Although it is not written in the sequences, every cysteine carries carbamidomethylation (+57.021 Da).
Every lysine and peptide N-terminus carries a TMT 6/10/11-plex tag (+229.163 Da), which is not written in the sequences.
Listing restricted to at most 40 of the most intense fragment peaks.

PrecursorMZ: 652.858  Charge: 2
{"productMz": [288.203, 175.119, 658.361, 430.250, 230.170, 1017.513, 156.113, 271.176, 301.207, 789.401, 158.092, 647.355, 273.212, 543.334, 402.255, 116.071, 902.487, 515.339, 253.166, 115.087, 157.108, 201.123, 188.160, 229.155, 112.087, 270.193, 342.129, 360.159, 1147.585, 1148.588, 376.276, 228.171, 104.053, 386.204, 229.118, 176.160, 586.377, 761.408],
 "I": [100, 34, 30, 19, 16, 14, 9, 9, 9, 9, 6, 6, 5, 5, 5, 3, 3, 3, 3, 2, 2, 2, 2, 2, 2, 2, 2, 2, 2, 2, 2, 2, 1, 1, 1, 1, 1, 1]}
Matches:
  AEIDMLDIR: 0.99
Theoretical neutral mass: 1303.7009 Da; Intensity explained: 90%; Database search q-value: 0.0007; Source protein: Annexin A4 (Anxa4, P97429); Protein positions: 276-284; Observed mass: 1303.701 Da; Order not shown by the fragments: none
Identified fragments:
104.05,imm M
112.09,imm R-NH3
157.11,y(1)-H2O
158.09,y(1)-NH3
175.12,y(1)
201.12,internal ID-CO
229.12,internal ID
230.17,tag ion
270.19,y(2)-H2O
271.18,y(2)-NH3
273.21,a(1)
288.20,y(2)
301.21,b(1)
360.16,internal IDM
386.20,y(3)-NH3
402.26,a(2)
430.25,b(2)
515.34,a(3)
543.33,b(3)
647.36,y(5)
658.36,b(4)
761.41,a(5)
789.40,b(5)
902.49,b(6)
1017.51,b(7)

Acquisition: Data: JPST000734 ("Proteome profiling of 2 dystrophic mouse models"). Organism(s): Mus musculus. The sample: strain: C57BL/6 background; material: tibialis anterior muscle; health: mixed: healthy and Duchenne muscular dystrophy models; time: 80 weeks of age; multiplexed genotypes: wild type, mdx, mdx52 (3 mice each); fraction: IEF fraction 17. For digestion, trypsin was used. MS2 spectra: HCD, acquired on Q Exactive.